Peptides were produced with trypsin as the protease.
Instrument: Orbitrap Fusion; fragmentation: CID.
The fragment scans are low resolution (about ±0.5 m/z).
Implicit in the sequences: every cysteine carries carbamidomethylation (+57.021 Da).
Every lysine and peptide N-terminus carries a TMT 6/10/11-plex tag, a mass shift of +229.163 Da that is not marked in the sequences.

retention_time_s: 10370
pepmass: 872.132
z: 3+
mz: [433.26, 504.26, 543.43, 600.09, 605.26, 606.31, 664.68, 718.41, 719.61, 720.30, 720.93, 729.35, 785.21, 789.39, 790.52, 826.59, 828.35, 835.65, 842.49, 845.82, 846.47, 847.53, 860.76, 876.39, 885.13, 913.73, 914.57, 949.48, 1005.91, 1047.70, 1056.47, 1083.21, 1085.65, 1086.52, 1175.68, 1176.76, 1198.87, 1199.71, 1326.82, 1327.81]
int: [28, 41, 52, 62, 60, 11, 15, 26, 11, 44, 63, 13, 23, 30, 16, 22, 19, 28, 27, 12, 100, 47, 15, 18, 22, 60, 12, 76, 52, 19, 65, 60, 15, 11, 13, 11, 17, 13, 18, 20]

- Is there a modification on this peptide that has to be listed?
  No, none.

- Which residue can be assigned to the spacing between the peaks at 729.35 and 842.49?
  The spacing comes out at 113.14. That corresponds to leucine or isoleucine (L/I), residue mass 113.08.

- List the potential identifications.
  EAADILNELQIETVGALTAEER (99%)

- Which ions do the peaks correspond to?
  433.26 = y3, 504.26 = y4, 605.26 = y5, 718.41 = y6, 789.39 = y7, 846.47 = y8, 1175.68 = y11, 729.35 = b5, 842.49 = b6, 1085.65 = b8, 543.43 = b8 2+, 600.09 = b9 2+, 1326.82 = b10, 720.30 = b11 2+, 785.21 = b12 2+, 835.65 = b13 2+, 885.13 = b14 2+, 913.73 = b15 2+, 949.48 = b16 2+, 1005.91 = b17 2+, 1056.47 = b18 2+, 828.35 = y8-H2O, 826.59 = b13-H2O 2+, 606.31 = y5 13C, 790.52 = y7 13C, 847.53 = y8 13C, 1086.52 = b8 13C, 1176.76 = y11 13C

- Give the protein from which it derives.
  26S proteasome non-ATPase regulatory subunit 12 (PAPYR_10374, A0ABQ8U633), residues 130 to 151.

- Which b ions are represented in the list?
  b5, b6, b8, b9, b10, b11, b12, b13, b14, b15, b16, b17 and b18.

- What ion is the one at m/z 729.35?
  You are looking at b5 at m/z 729.35, which corresponds to the first 5 residues (EAADI), charge 1+.

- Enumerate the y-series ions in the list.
  y3, y4, y5, y6, y7, y8 and y11.